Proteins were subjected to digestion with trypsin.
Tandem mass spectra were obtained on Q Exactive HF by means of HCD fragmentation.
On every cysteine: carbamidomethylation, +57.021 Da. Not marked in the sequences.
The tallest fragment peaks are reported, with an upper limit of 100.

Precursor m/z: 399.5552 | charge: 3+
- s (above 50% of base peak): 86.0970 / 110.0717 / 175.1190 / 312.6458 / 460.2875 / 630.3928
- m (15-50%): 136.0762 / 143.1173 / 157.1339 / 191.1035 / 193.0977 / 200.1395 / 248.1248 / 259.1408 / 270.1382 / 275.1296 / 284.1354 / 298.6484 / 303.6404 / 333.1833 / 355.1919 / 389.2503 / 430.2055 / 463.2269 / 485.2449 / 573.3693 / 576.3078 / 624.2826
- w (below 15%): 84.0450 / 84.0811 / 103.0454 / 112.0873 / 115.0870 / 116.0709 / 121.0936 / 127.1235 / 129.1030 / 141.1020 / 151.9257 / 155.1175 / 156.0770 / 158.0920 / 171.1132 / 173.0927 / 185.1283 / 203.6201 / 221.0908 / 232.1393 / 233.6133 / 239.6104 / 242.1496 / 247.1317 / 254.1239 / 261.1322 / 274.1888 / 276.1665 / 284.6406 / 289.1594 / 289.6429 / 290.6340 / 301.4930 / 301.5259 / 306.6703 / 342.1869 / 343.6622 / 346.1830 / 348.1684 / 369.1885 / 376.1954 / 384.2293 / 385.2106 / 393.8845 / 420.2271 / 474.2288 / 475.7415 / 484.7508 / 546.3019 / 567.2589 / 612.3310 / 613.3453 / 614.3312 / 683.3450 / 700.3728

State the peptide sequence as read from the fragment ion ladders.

Since the precursor at m/z 399.5552 has charge 3+, its neutral mass is 1195.644 Da.

The y series goes from the C-terminus, and its starting value is water plus a proton (19.018):
y1 175.1190: +156.1012 = R
y2 276.1665: +101.0475 = T
y3 389.2503: +113.0838 = L/I
y4 460.2875: +71.0372 = A
y5 573.3693: +113.0818 = L/I
y6 630.3928: +57.0235 = G
Subtract the last y ion from the whole peptide (MH+): 566.26 = a stretch of undetermined residues

b series (read from the N-terminus; start 1.007, a proton):
b ion 430.2055: +429.1982 = a stretch of undetermined residues
b ion 567.2589: +137.0534 = H
b ion 624.2826: +57.0237 = G

Reading, N- to C-terminus: <429.1982>HGLALTR (unresolved stretches are given as masses). Read L as L or I.

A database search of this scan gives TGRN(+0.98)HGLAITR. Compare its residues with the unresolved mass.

429.1982 Da is TGRN(+0.98), whose residues add up to 429.197.
Its calculated mass is 1195.642 Da, and the precursor gives 1195.644.

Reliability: good
Assigned peaks: L/I immonium 86.10, H immonium 110.07, R-NH3 immonium 112.09, GL-CO internal 143.12, LA-CO internal 157.13, b3²⁺ 158.09, GL internal 171.11, y1 175.12, LA internal 185.13, GLA internal 242.15, y2-NH3 259.14, b5-H2O²⁺ 275.13, y2 276.17, b5²⁺ 284.14, b6-H2O²⁺ 303.64, b6²⁺ 312.65, b7²⁺ 369.19, y7²⁺ 384.23, y3 389.25, b4 430.21, y4 460.29, b5 567.26, y5 573.37, b6 624.28, y6 630.39